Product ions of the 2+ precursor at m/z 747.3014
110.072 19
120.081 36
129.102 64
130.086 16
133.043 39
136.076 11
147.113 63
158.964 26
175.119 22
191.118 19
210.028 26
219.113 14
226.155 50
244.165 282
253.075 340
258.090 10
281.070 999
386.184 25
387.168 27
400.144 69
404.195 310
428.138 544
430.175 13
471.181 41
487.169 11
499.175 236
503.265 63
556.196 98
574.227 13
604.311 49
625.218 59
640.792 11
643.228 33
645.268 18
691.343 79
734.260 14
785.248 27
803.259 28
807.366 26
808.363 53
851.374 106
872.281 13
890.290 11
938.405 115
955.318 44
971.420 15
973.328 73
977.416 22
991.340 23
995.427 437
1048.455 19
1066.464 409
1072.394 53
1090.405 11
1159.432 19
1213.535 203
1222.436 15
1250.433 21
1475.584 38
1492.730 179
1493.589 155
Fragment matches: 110.07 [immonium H], 120.08 [immonium F], 129.10 [y1-H2O], 130.09 [y1-NH3], 133.04 [immonium C(cam)], 147.11 [y1], 191.12 [internal FA-CO], 219.11 [internal FA], 226.16 [y2-H2O], 244.17 [y2], 253.08 [a2], 258.09 [internal C[Carbamidomethyl]P], 281.07 [b2], 386.18 [y3-H2O], 387.17 [y3-NH3], 400.14 [a3], 404.20 [y3], 428.14 [b3], 471.18 [a4], 487.17 [b9-H2O^2], 499.18 [b4], 503.27 [y4], 556.20 [b5], 604.31 [y5], 625.22 [b6-H2O], 643.23 [b6], 691.34 [y6], 785.25 [b7-H2O], 803.26 [b7], 851.37 [y7], 872.28 [b8-H2O], 890.29 [b8], 938.41 [y8], 973.33 [b9-H2O], 977.42 [y9-H2O], 991.34 [b9], 995.43 [y9], 1048.46 [y10-H2O], 1066.46 [y10], 1072.39 [b10-H2O], 1090.41 [b10], 1213.54 [y11], 1222.44 [a11], 1250.43 [b11], 1493.59 [parent]
First choice: C[Pyro-carbamidomethyl]HFAGSC[Carbamidomethyl]STVC[Carbamidomethyl]PK - 75%; anything else - 25%
Neutral mass: 1492.588 Da

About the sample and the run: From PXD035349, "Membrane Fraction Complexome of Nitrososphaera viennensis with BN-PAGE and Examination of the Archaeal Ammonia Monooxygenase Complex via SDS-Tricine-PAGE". Material from Nitrososphaera viennensis EN76 was analysed. Sample conditions: strain: EN76; material: membrane fraction; medium: freshwater medium with ammonium chloride and pyruvate; setting: continuous bioreactor culture; extract: n-dodecyl-beta-D-maltoside solubilised membrane proteins, gel bands. The digesting enzyme was trypsin. Note that the instrument was Q Exactive HF. Fragment m/z values are singly charged equivalents where a charge could be assigned, and as recorded otherwise.